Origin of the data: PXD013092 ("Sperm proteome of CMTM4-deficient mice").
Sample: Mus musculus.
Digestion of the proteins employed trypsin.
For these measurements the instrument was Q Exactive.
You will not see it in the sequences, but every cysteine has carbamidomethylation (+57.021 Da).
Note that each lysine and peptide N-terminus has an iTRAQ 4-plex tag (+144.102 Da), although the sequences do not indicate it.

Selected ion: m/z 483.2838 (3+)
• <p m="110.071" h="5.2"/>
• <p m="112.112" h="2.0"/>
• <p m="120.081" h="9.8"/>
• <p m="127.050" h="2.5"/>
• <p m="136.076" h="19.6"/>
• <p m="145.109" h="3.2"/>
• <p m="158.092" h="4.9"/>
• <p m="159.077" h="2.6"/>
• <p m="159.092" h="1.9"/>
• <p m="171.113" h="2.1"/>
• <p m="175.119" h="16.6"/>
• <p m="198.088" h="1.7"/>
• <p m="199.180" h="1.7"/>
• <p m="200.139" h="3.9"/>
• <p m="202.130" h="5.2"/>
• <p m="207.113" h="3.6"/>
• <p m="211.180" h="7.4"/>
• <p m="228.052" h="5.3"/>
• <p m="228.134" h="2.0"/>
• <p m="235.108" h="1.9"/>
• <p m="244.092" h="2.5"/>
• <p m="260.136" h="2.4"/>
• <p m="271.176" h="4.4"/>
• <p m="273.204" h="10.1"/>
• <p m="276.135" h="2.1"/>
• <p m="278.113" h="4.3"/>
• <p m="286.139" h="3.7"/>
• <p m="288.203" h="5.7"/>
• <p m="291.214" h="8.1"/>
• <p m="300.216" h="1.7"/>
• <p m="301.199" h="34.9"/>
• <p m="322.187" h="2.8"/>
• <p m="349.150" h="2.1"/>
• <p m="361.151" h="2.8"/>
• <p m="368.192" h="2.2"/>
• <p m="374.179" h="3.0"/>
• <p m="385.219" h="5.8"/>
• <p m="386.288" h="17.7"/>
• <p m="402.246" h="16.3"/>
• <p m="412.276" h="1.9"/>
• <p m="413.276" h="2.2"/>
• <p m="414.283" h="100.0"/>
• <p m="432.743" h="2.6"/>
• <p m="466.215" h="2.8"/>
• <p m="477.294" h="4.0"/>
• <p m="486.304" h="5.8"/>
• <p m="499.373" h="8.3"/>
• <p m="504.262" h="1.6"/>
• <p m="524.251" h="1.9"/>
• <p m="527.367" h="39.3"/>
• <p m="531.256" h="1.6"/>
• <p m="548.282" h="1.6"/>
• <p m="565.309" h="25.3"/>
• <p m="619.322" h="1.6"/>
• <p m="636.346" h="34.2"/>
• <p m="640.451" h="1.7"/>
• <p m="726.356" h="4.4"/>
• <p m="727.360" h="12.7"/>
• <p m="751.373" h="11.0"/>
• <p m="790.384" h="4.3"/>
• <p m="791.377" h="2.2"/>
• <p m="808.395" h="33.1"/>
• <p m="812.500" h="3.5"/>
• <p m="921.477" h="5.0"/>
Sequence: GVLILGDAYNLR - secure
Formula: C63[13C]3H110N17[15N]O18
Matched intensity: 80%
Protein: Squalene monooxygenase (Sqle, P52019)
Protein positions: 400-411
Assigned peaks: 175.119 (y1+ +R) | 288.203 (y2+ +L) | 402.246 (y3+ +N) | 565.309 (y4+ +Y) | 636.346 (y5+ +A) | 751.373 (y6+ +D) | 808.395 (y7+ +G) | 921.477 (y8+ +L) | 202.130 (b1+ +G) | 301.199 (b2+ +V) | 414.283 (b3+ +L) | 527.367 (b4+ +I) | 640.451 (b5+ +L) | 812.500 (b7+ +GD) | 158.092 (y1-NH3+) | 271.176 (y2-NH3+) | 385.219 (y3-NH3+) | 548.282 (y4-NH3+) | 619.322 (y5-NH3+) | 790.384 (y7-H2O+) | 273.204 (a2+) | 386.288 (a3+) | 499.373 (a4+) | 171.113 (int. LG) | 200.139 (int. NL-CO) | 207.113 (int. AY-CO) | 228.134 (int. NL) | 235.108 (int. AY) | 244.092 (int. GDA) | 278.113 (int. YN) | 286.139 (int. LGD) | 349.150 (int. AYN) | 136.076 (Imm-Y) | 145.109 (tag ion)